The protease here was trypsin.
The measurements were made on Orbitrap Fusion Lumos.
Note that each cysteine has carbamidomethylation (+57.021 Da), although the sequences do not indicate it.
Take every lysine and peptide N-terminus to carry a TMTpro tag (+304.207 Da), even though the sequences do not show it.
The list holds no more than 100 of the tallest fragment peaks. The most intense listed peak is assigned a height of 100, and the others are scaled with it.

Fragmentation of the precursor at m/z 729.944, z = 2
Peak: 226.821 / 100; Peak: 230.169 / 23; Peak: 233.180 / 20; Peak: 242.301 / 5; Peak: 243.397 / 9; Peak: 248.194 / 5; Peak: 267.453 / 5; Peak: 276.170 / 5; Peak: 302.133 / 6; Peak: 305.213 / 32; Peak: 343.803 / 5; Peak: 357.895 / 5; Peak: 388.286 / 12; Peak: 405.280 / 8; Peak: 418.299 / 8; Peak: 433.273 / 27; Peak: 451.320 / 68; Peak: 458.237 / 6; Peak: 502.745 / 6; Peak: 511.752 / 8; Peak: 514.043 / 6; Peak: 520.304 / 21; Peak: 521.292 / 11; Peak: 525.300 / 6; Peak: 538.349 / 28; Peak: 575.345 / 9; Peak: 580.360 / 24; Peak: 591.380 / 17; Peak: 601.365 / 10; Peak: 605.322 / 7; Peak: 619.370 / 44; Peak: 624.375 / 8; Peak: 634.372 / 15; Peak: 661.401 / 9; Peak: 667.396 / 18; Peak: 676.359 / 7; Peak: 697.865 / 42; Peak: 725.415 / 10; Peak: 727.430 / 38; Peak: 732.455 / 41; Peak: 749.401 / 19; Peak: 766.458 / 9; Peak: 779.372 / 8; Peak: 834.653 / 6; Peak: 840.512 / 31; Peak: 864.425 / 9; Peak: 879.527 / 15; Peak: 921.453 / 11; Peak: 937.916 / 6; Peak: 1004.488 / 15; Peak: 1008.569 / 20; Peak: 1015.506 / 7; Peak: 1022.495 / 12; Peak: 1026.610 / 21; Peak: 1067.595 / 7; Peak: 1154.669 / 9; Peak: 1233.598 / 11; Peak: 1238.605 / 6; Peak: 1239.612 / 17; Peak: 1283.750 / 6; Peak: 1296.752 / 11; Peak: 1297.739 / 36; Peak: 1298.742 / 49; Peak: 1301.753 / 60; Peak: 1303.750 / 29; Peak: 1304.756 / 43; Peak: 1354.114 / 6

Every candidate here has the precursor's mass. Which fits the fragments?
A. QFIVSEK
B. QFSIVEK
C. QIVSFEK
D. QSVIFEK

D = QSVIFEK.

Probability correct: 0.99
Fragment annotation:
mz,ion
451.320,y1
619.370,b3
732.455,b4
727.430,y3
305.213,whole tag
840.512,y4
433.273,b1
580.360,y2
520.304,b2
1026.610,y6
1008.569,b6
591.380,a3
879.527,b5
601.365,b3-18
405.280,a1